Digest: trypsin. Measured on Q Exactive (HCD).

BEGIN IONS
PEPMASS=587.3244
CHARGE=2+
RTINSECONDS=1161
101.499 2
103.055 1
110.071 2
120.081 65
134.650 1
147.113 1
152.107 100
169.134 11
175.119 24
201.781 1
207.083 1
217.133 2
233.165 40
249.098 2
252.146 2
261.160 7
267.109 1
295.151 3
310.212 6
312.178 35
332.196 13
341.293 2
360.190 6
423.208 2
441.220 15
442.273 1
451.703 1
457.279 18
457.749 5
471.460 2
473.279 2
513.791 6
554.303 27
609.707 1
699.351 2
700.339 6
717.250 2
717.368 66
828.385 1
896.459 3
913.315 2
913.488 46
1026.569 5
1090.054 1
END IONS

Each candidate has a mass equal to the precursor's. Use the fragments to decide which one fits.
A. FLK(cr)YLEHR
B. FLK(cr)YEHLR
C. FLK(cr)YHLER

(A)

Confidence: 0.99
Peaks accounted for: H immonium 110.071, F immonium 120.081, y1 175.119, a2 233.165, internal EH-H2O 249.098, b2 261.160, internal EH 267.109, y2-NH3 295.151, internal LK(cr) 310.212, y2 312.178, internal K(cr)Y-CO 332.196, internal K(cr)Y 360.190, y3-H2O 423.208, y3 441.220, b3 457.279, internal LK(cr)Y 473.279, y7^2 513.791, y4 554.303, y5-H2O 699.351, y5-NH3 700.339, y5 717.368, y6-NH3 896.459, y6 913.488, y7 1026.569